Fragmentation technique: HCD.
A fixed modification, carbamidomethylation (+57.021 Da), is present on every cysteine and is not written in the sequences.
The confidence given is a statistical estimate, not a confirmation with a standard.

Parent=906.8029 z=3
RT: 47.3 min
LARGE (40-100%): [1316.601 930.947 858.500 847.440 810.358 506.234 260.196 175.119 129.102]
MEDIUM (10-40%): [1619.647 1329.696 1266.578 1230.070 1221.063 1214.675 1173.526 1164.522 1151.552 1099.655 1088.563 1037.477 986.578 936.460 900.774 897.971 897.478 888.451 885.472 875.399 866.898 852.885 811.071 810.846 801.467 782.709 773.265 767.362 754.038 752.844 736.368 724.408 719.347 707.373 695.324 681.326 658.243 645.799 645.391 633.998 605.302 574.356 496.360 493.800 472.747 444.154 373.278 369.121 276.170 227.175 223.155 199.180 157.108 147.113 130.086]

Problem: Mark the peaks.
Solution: y1 = 147.11; y2 = 260.20; y3 = 373.28; y6 = 574.36; y7 = 645.39; y10 = 858.50; y11++ = 493.80; b4 = 506.23; b5 = 605.30; b6 = 719.35; b7 = 847.44; b8++ = 472.75; b11++ = 645.80; b12++ = 695.32; b13++ = 752.84; b14++ = 810.36; b15++ = 866.90; b16++ = 930.95; y1-H2O = 129.10; y1-NH3 = 130.09; int(IL-CO) = 199.18; int(IL) = 227.18; int(PGCE) = 444.15

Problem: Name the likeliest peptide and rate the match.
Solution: RSFDVNKPGCEVDDLKGGVAGGSILK, probability 99%

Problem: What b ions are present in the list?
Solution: b4, b5, b6, b7, b8, b11, b12, b13, b14, b15 and b16.

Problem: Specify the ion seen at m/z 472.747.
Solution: The annotation at m/z 472.747 is b8++, which stands for the first 8 residues (RSFDVNKP), charge 2+.

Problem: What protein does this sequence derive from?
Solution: Eukaryotic translation initiation factor 2 subunit 3B (EIF2S3B, Q2VIR3), residues 260 to 285; number of other genes with the same peptide: 1.

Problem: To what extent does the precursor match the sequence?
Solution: That is an error of +2.3 ppm, since the calculated m/z is 906.8008.